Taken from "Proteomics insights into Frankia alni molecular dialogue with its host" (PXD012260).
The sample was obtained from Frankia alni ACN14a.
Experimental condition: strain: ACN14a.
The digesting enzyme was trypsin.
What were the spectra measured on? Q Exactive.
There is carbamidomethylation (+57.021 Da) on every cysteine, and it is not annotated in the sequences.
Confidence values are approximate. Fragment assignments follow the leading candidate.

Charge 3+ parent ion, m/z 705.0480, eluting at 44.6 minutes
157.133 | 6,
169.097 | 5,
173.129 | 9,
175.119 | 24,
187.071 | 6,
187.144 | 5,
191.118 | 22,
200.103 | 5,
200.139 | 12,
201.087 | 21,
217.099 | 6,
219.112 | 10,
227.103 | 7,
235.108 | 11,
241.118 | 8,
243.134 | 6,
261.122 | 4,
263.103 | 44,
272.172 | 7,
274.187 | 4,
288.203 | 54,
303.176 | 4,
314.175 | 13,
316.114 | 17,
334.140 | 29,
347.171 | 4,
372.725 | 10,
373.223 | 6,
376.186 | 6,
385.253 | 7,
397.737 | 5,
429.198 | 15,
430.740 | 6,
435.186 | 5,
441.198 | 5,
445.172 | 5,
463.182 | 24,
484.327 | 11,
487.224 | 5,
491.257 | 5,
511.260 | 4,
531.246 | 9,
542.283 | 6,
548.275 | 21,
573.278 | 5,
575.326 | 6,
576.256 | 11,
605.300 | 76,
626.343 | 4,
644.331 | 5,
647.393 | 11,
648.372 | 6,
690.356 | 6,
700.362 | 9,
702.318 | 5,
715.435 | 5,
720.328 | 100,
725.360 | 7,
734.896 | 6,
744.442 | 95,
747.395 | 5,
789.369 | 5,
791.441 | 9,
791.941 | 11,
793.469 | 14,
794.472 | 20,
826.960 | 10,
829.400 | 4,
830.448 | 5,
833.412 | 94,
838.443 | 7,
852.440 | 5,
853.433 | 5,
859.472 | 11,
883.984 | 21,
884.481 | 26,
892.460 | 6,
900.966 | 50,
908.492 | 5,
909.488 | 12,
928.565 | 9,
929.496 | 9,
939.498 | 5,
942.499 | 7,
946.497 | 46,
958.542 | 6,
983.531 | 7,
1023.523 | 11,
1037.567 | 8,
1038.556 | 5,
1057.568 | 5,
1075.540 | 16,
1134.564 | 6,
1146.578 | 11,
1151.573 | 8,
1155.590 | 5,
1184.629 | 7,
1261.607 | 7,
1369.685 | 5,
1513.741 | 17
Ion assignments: 744.442 = y6, 884.481 = y15^2+i, 175.119 = y1, 191.118 = a2, 883.984 = y15^2, 484.327 = y4, 859.472 = y7, 647.393 = y5, 791.941 = y13^2+i, 219.112 = b2, 826.960 = y14^2, 372.725 = y6^2, 791.441 = y13^2, 929.496 = b8, 725.360 = b13-NH3^2, 1184.629 = y10, 385.253 = y3, 983.531 = y17^2, 272.172 = y2, 958.542 = y8, 734.896 = y12^2, 1369.685 = b12, 1155.590 = b10, 939.498 = y16-NH3^2, 441.198 = int. PEVD, 511.260 = int. RQPE, 347.171 = b3
First choice: FAQNAIRQPEVDPYVLPR [99%]
Molecular formula: C96H149N27O27; Monoisotopic mass: 2112.1116 Da; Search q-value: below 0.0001